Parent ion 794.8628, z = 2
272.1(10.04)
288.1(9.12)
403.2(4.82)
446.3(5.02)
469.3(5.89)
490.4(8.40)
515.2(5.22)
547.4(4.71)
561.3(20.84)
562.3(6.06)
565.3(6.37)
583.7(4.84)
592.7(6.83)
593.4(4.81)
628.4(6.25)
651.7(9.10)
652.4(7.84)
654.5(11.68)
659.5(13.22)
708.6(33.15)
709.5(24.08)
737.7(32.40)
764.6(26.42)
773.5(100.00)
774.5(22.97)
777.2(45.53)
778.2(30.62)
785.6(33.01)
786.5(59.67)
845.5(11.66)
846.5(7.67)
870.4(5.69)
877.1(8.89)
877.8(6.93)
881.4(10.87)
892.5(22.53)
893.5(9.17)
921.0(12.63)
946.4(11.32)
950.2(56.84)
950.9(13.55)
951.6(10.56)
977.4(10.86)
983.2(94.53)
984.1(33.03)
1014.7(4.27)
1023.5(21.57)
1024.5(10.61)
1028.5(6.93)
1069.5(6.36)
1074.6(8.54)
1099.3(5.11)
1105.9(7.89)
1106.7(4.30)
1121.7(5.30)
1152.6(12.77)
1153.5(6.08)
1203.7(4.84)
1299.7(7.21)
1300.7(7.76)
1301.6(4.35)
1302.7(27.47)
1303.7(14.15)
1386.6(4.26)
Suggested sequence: [+43.0058]-EVNEQTHFASMPR
How sure: likely, 80%
Not ruled out: anything else, unlikely, 20%
What each peak is:
mz,ion
708.6,y6
785.6,parent-H2O++
561.3,y5
659.5,y11++ or b11++
845.5,y7
946.4,y8
881.4,b7
272.1,b2 or y2
1074.6,y9
490.4,y4
846.5,y7 iso1
1028.5,b8
562.3,y5 iso1
515.2,b4
1099.3,b9
1203.7,y10
403.2,y3
1386.6,a12

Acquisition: The study's record names Homo sapiens and Mus musculus. Experimental condition: method: CID, ion trap MS/MS peak list (MaxQuant). The protein sample was treated with trypsin for digestion. Fragment tolerance: 0.5 m/z.